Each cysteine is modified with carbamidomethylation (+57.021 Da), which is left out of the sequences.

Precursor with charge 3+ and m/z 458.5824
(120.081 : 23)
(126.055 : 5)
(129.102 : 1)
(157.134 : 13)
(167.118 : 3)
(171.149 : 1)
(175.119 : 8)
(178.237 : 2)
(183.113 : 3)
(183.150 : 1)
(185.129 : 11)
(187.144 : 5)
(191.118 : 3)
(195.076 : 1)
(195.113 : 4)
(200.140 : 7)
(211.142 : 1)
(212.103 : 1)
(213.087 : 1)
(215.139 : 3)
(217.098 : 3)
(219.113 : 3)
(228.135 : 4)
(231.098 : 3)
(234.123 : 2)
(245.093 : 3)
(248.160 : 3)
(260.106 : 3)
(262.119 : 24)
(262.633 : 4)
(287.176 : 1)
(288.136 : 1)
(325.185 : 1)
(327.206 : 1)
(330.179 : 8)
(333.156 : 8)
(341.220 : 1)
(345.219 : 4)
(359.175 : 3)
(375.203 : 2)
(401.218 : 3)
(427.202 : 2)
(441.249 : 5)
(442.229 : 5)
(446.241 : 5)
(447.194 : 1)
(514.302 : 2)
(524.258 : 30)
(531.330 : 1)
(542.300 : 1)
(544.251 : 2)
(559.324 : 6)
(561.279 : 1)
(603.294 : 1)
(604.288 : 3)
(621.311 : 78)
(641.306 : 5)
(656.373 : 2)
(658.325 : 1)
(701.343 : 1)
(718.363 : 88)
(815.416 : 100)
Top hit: LAFNLPPPPHDR (99%)
Chemical formula: C64H96N18O16
Calculated monoisotopic mass: 1372.7252 Da
Error: +0.1 ppm
Matched intensity: 86%
Cleavages seen: 8 of 11
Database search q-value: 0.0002
Protein match: LOW QUALITY PROTEIN: testis-expressed protein 2-like (LOC113492028, A0A7E5V9Z7)
Residues: 1106-1117
Taxon: Trichoplusia ni
Peak identities: 120.081 -> F immonium, 157.134 -> a2, 167.118 -> b2-H2O, 175.119 -> y1, 183.150 -> int LP-CO, 185.129 -> b2, 191.118 -> int AF-CO, 195.113 -> int PP, 200.140 -> int NL-CO, 211.142 -> int LP, 219.113 -> int AF, 228.135 -> int NL, 234.123 -> int FN-CO, 262.119 -> int FN, 262.633 -> y4²⁺, 325.185 -> int NLP, 333.156 -> int AFN, 375.203 -> int FNL, 427.202 -> y3, 446.241 -> b4, 524.258 -> y4, 531.330 -> a5, 542.300 -> b5-NH3, 544.251 -> int PPPHD, 559.324 -> b5, 603.294 -> y5-H2O, 604.288 -> y5-NH3, 621.311 -> y5, 641.306 -> int PPPPHD, 656.373 -> b6, 701.343 -> y6-NH3, 718.363 -> y6, 815.416 -> y7

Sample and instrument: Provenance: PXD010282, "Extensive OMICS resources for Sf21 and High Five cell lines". Species in the dataset: Spodoptera frugiperda and Trichoplusia ni. Protease: trypsin. Note that fragments of known charge are reported as if singly charged.